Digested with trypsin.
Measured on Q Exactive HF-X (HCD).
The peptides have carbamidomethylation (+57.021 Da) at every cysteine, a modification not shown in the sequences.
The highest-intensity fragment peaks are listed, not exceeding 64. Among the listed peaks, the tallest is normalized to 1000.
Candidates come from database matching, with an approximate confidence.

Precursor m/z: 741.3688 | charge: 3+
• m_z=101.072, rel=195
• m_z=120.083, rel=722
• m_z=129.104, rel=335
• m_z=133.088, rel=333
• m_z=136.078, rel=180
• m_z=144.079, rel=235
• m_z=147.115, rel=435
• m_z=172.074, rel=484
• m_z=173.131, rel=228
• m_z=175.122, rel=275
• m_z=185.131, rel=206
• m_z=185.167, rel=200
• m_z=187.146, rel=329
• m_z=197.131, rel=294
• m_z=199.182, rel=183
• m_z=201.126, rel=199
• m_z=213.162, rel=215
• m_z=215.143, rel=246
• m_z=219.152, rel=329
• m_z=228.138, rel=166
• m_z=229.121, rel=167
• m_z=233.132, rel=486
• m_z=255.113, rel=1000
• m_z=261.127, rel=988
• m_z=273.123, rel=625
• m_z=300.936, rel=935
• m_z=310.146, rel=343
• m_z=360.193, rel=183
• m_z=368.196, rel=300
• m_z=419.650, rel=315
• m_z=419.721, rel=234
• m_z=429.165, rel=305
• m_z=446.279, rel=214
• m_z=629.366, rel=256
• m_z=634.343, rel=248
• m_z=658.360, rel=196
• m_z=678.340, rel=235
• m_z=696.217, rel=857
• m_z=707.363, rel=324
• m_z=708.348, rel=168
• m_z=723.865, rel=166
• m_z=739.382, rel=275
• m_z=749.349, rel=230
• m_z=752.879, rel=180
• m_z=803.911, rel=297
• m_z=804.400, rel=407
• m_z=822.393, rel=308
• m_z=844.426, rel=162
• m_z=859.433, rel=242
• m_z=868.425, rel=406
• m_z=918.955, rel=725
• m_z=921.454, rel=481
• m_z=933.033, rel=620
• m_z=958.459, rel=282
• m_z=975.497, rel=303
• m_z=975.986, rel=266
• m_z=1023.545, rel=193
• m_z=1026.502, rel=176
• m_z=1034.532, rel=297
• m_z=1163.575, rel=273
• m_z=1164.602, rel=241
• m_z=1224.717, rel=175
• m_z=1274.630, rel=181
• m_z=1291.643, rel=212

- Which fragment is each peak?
    101.072 Imm-Q
  120.083 Imm-F
  129.104 y1-H2O
  144.079 a2
  147.115 y1
  172.074 b2
  255.113 b3-H2O
  273.123 b3
  310.146 y2
  368.196 b4-H2O
  707.363 y5
  739.382 y12^2+
  803.911 y13^2+
  822.393 y6
  859.433 y14-H2O^2+
  868.425 y14^2+
  918.955 y15^2+
  921.454 y7
  975.497 y16^2+
  1034.532 y8
  1163.575 y9
  1274.630 y10-NH3
  1291.643 y10

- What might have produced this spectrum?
  NGTLTEESVQEIVDHFIM(+31.99)K [90%]

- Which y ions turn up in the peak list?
  y1, y2, y5, y6, y7, y8, y9, y10, y12, y13, y14, y15 and y16.

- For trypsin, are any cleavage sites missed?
  None.

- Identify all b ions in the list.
  b2 and b3.